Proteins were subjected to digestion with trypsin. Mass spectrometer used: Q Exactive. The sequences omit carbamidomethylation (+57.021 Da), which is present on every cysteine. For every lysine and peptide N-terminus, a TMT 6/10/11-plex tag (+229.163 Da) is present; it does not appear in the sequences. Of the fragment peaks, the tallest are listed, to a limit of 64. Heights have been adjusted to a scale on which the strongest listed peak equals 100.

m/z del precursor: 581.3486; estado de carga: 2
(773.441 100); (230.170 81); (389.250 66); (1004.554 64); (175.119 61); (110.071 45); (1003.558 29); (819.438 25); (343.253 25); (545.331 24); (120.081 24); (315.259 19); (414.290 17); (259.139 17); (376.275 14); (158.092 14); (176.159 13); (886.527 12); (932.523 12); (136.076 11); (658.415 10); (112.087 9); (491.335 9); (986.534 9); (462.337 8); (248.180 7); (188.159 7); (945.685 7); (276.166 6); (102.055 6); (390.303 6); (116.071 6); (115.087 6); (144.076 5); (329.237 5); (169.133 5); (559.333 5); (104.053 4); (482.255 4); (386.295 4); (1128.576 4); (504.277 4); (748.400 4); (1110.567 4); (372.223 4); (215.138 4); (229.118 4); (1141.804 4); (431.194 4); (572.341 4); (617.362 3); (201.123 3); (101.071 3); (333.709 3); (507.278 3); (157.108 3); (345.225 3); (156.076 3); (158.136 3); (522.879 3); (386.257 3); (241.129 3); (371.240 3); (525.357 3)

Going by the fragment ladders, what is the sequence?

Charge 2+ and m/z 581.3486 put the neutral mass of the precursor at 1160.683 Da.

The y-ion series, read from the C-terminus, with a start of 19.018 (water plus a proton):
y1 175.119: +156.101 = R
y2 276.166: +101.047 = T
y3 389.250: +113.084 = L/I
y4 504.277: +115.027 = D
y5 617.362: +113.085 = L/I
y6 748.400: +131.038 = M
y7 819.438: +71.038 = A
What remains between the final y ion and the whole peptide (MH+)? 342.25 = L/I with the terminal +229.16

Stepping through the b ions from the N-terminus, beginning from a proton (1.007):
b1 343.253: +342.246 = L/I with the terminal +229.16
b2 414.290: +71.037 = A
b3 545.331: +131.041 = M
b4 658.415: +113.084 = L/I
b5 773.441: +115.026 = D
b6 886.527: +113.086 = L/I
Last b ion to whole peptide (MH+, less water): 257.15 = a gap, perhaps R + T

Peptide matched to the spectrum: LAMLDITR, computed mass 1160.679 Da. These steps cannot tell L from I.

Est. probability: 0.99
Peak labels: 175.12 y1; 276.17 y2; 389.25 y3; 504.28 y4; 617.36 y5; 748.40 y6; 819.44 y7; 343.25 b1; 414.29 b2; 545.33 b3; 658.42 b4; 773.44 b5; 886.53 b6; 157.11 y1-H2O; 158.09 y1-NH3; 259.14 y2-NH3; 371.24 y3-H2O; 372.22 y3-NH3; 315.26 a1; 386.30 a2; 572.34 precursor-H2O²⁺; 201.12 internal LD-CO; 215.14 internal IT; 229.12 internal LD; 431.19 internal AMLD; 104.05 immonium M; 112.09 immonium R-NH3; 230.17 whole tag